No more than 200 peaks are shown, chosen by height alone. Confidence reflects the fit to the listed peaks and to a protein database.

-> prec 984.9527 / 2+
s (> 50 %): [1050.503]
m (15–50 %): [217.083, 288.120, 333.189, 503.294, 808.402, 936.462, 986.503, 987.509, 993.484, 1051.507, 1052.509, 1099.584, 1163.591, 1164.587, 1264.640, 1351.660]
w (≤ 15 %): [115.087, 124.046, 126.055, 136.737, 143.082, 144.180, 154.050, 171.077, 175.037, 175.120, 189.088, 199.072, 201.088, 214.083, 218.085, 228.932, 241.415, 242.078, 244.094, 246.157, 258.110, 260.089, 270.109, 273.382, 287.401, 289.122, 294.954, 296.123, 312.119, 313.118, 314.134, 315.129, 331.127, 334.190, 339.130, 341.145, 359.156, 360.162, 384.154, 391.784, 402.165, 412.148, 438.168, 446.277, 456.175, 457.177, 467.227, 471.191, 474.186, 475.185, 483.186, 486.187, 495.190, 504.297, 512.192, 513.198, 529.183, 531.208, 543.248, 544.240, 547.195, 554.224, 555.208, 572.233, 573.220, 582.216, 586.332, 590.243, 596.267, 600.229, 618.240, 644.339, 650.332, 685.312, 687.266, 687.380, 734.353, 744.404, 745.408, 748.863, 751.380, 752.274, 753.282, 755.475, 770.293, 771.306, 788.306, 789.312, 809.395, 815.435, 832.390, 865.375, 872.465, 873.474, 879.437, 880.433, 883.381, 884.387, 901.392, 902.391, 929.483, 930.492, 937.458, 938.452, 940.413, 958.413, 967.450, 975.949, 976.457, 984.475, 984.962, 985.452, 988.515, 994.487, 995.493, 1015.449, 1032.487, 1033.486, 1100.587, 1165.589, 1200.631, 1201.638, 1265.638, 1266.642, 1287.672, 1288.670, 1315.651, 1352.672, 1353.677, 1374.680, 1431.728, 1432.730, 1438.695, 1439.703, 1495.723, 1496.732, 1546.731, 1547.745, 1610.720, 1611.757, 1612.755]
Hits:
#1 SEAADGSSTLGGGAGTM(ox)GLSAR 99%
Modified residues: oxidation on M17
Elemental formula: C76H129N25O34S
Calculated mass: 1967.8854 Da
Mass error: +2.7 ppm
Matched intensity: 84%
Bond coverage: 20 of 21
Measured neutral mass: 1967.891 Da
What each peak is:
ion	m/z
int(AA-28)	115.087
int(AA)	143.082
y1	175.120
a2	189.088
b2-18	199.072
int(EA)	201.088
b2	217.083
b2 13C	218.085
int(DGS-18)	242.078
int(ADG)	244.094
y2	246.157
int(AAD)	258.110
int(DGS)	260.089
b3-18	270.109
b3	288.120
b3 13C	289.122
int(AADG)	315.129
int(ADGS)	331.127
y3	333.189
y3 13C	334.190
b4-18	341.145
b4	359.156
b4 13C	360.162
y4	446.277
b5-18	456.175
b5-18 13C	457.177
b5	474.186
b5 13C	475.185
y5	503.294
y5 13C	504.297
b6-18	513.198
b6	531.208
y6-64	586.332
a7	590.243
b7-18	600.229
b7	618.240
y6	650.332
b8-18	687.266
y7-64	687.380
y7-17	734.353
y8-64	744.404
y8-64 13C	745.408
y7	751.380
b9-18	788.306
b9-18 13C	789.312
y8	808.402
y9-64	815.435
y19-18^2	832.390
y10-64	872.465
y10-64 13C	873.474
y9	879.437
y9 13C	880.433
b10-18	901.392
b10-18 13C	902.391
y11-64	929.483
y11-64 13C	930.492
y10	936.462
y10 13C	937.458
b11-18	958.413
precursor-18^2	975.949
y11-17	976.457
y12-64	986.503
y12-64 13C	987.509
y12-64 13C2	988.515
y11	993.484
y11 13C	994.487
y11 13C2	995.493
b12-18	1015.449
y12-18	1032.487
y12-17	1033.486
y12	1050.503
y12 13C	1051.507
y12 13C2	1052.509
y13-64	1099.584
y13-64 13C	1100.587
y13	1163.591
y13 13C	1164.587
y13 13C2	1165.589
y14-64	1200.631
y14-64 13C	1201.638
y14	1264.640
y14 13C	1265.638
y14 13C2	1266.642
y15-64	1287.672
y15-64 13C	1288.670
y15	1351.660
y15 13C	1352.672
y15 13C2	1353.677
y17-64	1431.728
y17-64 13C	1432.730
y16	1438.695
y16 13C	1439.703
y17	1495.723
y17 13C	1496.732

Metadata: The analysed material came from Homo sapiens. Fragmentation by HCD.